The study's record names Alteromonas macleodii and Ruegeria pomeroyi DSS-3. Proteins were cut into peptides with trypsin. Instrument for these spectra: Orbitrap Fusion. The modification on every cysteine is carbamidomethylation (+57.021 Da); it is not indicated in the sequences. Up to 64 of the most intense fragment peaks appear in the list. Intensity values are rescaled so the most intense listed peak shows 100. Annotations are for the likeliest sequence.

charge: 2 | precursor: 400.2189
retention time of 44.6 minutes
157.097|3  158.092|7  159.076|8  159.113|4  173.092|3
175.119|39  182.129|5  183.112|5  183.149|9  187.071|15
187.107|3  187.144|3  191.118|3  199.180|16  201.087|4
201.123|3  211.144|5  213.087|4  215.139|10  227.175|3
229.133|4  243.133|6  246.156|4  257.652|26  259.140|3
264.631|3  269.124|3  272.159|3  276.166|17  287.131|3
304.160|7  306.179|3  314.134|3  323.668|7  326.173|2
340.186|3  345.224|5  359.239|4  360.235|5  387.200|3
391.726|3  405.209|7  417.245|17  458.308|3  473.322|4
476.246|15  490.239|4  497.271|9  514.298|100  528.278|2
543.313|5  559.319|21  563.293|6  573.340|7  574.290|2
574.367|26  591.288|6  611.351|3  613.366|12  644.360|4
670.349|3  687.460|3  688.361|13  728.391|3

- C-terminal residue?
  Arginine, written R.

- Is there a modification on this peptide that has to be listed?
  Nope.

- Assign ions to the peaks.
  158.092 is y1-NH3, 159.076 is a2, 175.119 is y1, 183.149 is int PL-CO, 187.071 is b2, 211.144 is int PL, 215.139 is int LE-CO, 243.133 is int LE, 257.652 is y4²⁺, 287.131 is y2-NH3, 304.160 is y2, 340.186 is int PLE, 417.245 is y3, 497.271 is y4-NH3, 514.298 is y4, 613.366 is y5, 728.391 is y6

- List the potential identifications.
  ADVPLER
Reliability: 0.99
Probable second peptide in the scan: AFRDTMAETR [z=3] - 276.166 is y2, 405.209 is y3, 476.246 is y4, 490.239 is b4, 591.288 is b5